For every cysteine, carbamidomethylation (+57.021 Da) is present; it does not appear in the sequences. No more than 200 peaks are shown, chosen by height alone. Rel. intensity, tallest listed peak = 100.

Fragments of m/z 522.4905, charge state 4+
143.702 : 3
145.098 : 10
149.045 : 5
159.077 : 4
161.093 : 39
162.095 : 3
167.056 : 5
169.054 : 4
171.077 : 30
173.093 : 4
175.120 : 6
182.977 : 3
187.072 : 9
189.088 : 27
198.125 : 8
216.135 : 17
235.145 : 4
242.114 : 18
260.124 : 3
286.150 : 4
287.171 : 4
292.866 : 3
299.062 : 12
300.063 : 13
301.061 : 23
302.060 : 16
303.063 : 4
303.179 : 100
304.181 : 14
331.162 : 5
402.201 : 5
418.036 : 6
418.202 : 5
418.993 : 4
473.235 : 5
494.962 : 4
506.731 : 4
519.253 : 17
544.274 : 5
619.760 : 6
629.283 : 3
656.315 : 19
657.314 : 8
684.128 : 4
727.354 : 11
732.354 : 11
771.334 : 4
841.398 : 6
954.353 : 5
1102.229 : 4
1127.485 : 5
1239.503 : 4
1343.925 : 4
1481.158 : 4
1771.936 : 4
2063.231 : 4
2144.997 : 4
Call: STAASKDAVEDGNNAHTDQR
Probability correct: 99%
PTMs: none; Chemical formula: C81H131N29O36; Theoretical neutral mass: 2085.9312 Da; Matched intensity: 72%; Cleavages seen: 14 of 19; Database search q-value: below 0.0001; Protein: Uncharacterized protein (LtaPh_0305800, A0A640K7D3); Location: 256-275; Species: Leishmania tarentolae; Measured neutral mass: 2085.933 Da; Order not fixed by the main ion series: S1-T2, S5-K6, D7-A8, V9-E10, G12-N13
Fragment ions:
int(TA-CO) 145.098
int(AS) 159.077
a2+ 161.093
a2+ isotope 162.095
b2-H2O+ 171.077
int(TA) 173.093
y1+ 175.120
int(DA) 187.072
b2+ 189.088
int(SK-H2O) 198.125
int(SK) 216.135
b3-H2O+ 242.114
b3+ 260.124
y2-NH3+ 286.150
int(ASK) 287.171
y2+ 303.179
y2+ isotope 304.181
b4+ 331.162
int(ASKD) 402.201
y3+ 418.202
y9++ 506.731
y4+ 519.253
y11-H2O++ 619.760
y5+ 656.315
y5+ isotope 657.314
y6+ 727.354
b8+ 732.354
y14++ 771.334
y7+ 841.398
y10+ 1127.485
y11-NH3+ 1239.503

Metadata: Species listed for the study: Leishmania tarentolae and Trypanosoma cruzi cruzi. Enzymatic digestion was performed using trypsin. Fragment spectra were generated by HCD and measured on Q Exactive.